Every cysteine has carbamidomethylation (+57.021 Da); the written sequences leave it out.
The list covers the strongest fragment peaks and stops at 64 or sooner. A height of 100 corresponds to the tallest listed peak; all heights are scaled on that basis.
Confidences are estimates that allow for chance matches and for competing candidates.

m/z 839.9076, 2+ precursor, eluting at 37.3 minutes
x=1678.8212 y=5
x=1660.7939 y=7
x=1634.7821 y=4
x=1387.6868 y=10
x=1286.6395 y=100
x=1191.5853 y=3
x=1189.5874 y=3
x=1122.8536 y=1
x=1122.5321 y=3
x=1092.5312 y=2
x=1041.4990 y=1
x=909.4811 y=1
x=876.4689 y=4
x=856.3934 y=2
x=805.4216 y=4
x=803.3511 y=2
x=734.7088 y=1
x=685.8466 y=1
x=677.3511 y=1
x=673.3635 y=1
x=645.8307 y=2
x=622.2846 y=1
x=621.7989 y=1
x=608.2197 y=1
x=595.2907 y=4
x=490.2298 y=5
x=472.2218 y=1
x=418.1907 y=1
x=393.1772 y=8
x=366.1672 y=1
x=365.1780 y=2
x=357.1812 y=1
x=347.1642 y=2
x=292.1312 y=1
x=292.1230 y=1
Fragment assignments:
805.4216	y7
1092.5312	y10 +TDA
1189.5874	y11 +P
1286.6395	y12 +P
1387.6868	y13 +T
292.1312	b3 +GAY
393.1772	b4 +T
490.2298	b5 +P
803.3511	b8 +PTD
472.2218	b5-18
First choice: GAYTPPTDAPLSFDAR
Est. probability: 0.90
Chemical formula: C75H111N19O25 | Mass error: +0.5 ppm | Matched intensity: 71% | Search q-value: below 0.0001 | Protein match: Cell division protein FtsN (ftsN, B8GX61) | Position in protein: 7-22 | Taxon: Caulobacter vibrioides | Observed mass: 1677.801 Da | Order not shown by the fragments: G1-Y3, T7-D8, P10-R16

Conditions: Sample origin: Caulobacter vibrioides NA1000. Conditions of this sample: strain: NA1000; medium: PYE. The protease used was trypsin. Spectrometer: timsTOF Pro.